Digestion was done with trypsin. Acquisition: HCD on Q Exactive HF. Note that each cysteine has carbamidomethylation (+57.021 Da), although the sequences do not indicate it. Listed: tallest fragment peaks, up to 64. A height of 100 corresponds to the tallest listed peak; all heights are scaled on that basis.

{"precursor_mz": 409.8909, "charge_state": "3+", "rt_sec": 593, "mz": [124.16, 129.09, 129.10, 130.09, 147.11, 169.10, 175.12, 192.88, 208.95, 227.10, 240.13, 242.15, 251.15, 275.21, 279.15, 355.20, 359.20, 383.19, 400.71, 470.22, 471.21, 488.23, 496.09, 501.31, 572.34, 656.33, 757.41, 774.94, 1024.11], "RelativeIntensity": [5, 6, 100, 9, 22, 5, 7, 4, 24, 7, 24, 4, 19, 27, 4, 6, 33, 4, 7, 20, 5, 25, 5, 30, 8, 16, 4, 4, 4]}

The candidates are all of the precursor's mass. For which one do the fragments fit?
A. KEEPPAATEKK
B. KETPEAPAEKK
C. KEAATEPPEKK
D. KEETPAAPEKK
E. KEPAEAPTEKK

Candidate D. Matches (b and y ions) = 2 for A, 4 for B, 4 for C, 7 for D and 3 for E.

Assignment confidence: 99%
Fragment assignments:
ion	m/z
y1	147.11
y2	275.21
y4	501.31
y4²⁺	251.15
y5	572.34
b4	488.23
b6	656.33
y1-H2O	129.10
y1-NH3	130.09
y4-H2O²⁺	242.15
b2-H2O	240.13
b4-H2O	470.22
b4-NH3	471.21
internal-PA	169.10
internal-PE	227.10
internal-PEK	355.20